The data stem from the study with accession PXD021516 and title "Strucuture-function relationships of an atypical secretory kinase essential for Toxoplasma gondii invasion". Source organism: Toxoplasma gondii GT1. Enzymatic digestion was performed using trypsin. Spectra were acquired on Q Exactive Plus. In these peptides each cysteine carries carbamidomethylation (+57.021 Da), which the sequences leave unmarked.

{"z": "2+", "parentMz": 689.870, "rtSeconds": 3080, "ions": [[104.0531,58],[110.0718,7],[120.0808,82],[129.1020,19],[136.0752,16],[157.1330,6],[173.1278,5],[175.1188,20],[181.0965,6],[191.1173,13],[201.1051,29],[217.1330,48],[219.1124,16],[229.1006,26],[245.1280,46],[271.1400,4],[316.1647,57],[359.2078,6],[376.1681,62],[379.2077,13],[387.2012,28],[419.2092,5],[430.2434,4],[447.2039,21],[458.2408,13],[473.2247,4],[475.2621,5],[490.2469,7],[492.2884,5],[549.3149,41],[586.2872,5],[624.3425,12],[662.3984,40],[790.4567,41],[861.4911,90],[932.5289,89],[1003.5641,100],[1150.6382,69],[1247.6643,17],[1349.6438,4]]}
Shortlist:
  MPFAAAQLGLGFR, probability 99%
Modifications: none; Monoisotopic mass: 1377.7227 Da; Precursor neutral mass: 1377.725 Da; Order taken from the database: G11-F12
Assigned peaks: imm(M) at 104.0531, imm(F) at 120.0808, y1 at 175.1188, int(FA-CO) at 191.1173, a2 at 201.1051, int(PF-CO) at 217.1330, int(FA) at 219.1124, b2 at 229.1006, int(PF) at 245.1280, int(AAQ) at 271.1400, int(PFA) at 316.1647, b3 at 376.1681, y3 at 379.2077, int(PFAA) at 387.2012, a4 at 419.2092, b4 at 447.2039, int(PFAAA) at 458.2408, y4-NH3 at 475.2621, y4 at 492.2884, y5 at 549.3149, y12++ at 624.3425, y6 at 662.3984, y7 at 790.4567, y8 at 861.4911, y9 at 932.5289, y10 at 1003.5641, y11 at 1150.6382